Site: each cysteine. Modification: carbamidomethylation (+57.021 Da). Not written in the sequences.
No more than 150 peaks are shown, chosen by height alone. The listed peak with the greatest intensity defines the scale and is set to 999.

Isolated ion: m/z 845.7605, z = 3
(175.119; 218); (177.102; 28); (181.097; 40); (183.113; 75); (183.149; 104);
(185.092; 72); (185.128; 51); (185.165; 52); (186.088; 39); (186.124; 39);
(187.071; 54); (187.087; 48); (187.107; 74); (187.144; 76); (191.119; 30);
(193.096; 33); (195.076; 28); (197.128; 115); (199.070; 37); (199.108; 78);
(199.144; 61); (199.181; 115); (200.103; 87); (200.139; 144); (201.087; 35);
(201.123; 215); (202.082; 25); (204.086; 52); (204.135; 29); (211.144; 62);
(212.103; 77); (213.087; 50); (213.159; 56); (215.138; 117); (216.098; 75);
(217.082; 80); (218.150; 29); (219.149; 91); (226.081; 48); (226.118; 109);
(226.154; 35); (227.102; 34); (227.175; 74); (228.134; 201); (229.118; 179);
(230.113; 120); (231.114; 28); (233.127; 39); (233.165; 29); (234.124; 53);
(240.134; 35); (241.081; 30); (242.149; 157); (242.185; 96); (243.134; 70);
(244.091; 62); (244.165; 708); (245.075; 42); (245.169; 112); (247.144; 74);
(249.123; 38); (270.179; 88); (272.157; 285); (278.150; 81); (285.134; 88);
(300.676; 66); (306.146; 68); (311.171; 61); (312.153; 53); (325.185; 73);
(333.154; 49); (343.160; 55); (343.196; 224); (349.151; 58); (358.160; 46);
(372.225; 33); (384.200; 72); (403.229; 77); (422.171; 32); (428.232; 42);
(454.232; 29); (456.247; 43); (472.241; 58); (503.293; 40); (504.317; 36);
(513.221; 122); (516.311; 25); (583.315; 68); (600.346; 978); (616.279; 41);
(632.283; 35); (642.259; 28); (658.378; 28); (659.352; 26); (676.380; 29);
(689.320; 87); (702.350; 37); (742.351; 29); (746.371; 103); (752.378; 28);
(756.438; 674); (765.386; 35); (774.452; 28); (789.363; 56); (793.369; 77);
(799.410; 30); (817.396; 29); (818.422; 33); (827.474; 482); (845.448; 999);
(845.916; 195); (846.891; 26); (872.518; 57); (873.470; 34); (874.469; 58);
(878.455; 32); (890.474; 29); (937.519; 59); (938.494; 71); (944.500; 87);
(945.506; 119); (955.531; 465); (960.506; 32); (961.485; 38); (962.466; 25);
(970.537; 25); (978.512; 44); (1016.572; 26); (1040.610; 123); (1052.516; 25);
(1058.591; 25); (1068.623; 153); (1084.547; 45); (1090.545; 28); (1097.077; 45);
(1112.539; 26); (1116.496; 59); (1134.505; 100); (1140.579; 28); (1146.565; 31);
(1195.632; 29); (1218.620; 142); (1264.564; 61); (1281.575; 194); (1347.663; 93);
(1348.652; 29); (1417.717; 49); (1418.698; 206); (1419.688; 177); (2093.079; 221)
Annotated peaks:
- y1 +R, 175.119
- y5, 503.293
- y6 +P, 600.346
- y6++, 300.676
- y8 +GV, 756.438
- y9 +A, 827.474
- y10 +Q, 955.531
- y11 +I, 1068.623
- b2 +VF, 247.144
- b11, 1134.505
- b12 +F, 1281.575
- y6-NH3, 583.315
- y10-H2O, 937.519
- b6-H2O, 616.279
- b11-H2O, 1116.496
- a2, 219.149
- internal GAS, 216.098
- internal GEG-H2O, 226.081
- internal PGA, 226.118
- internal AGV, 228.134
- internal GEG, 244.091
- internal GVPG, 311.171
- internal AGVP, 325.185
- internal DIN, 343.160
- internal FSN, 349.151
- internal WIQ, 428.232
Candidate sequences:
1) VFSNGEGTDINFWIQAGVPGASLR [fairly confident]
Formula: C114H171N31O35
Calculated mass: 2534.2554 Da
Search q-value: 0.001
Source protein: Carboxypeptidase Q (Cpq, Q9WVJ3)
Organism: Mus musculus
Order not shown by the fragments: V1-F2, S3-N11, G17-V18, G20-L23

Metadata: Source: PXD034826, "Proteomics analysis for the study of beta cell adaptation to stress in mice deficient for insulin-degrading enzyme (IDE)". Material from Mus musculus was analysed. Conditions of this sample: strain: NOD; material: pancreatic islets. The proteins were cleaved with trypsin. Instrument: timsTOF. The software merged each recognised isotope cluster into one peak at charge 1.